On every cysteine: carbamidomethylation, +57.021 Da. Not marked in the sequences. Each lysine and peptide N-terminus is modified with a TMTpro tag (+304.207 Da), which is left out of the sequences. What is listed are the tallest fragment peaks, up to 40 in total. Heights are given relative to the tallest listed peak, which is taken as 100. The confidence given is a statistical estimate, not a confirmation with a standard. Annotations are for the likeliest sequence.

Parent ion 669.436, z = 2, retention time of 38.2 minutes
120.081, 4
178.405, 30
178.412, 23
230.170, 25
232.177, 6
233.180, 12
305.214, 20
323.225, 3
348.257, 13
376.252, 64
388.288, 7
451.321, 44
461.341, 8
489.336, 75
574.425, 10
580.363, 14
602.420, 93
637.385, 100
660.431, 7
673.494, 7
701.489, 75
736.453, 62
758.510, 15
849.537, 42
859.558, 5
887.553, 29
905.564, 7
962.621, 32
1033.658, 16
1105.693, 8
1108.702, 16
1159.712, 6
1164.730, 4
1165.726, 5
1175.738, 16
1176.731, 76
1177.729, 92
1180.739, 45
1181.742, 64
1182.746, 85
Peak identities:
mz,ion
637.385,y3
602.420,b3
701.489,b4
489.336,b2
376.252,b1
736.453,y4
451.321,y1
849.537,y5
962.621,y6
887.553,b6
305.214,intact tag
758.510,b5
580.363,y2
348.257,a1
574.425,a3
461.341,a2
673.494,a4
660.431,precursor-H2O(2+)
859.558,a6
Possible sequences:
1. ALLVGEK | very high
PTMs: only the fixed ones
Monoisotopic mass: 1336.8575 Da
Share of listed intensity explained: 56%
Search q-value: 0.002
Species: Homo sapiens
Specificity: one end was not made by the enzyme
Order not fixed by the main ion series: none

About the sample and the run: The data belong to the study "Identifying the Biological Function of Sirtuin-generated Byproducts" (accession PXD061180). Sample source (organism): Homo sapiens. Sample details: strain: HCT116; material: cell lysate; extract: soluble fraction after 48-58 °C heat gradient; multiplexed treatments: water control, O-acetyl-ADP-ribose, ADP-ribose, nicotinamide, NAD, AMP (1 mM each). Proteolytic enzyme: trypsin. Mass spectrometer: Orbitrap Fusion Lumos. Fragmentation method: HCD.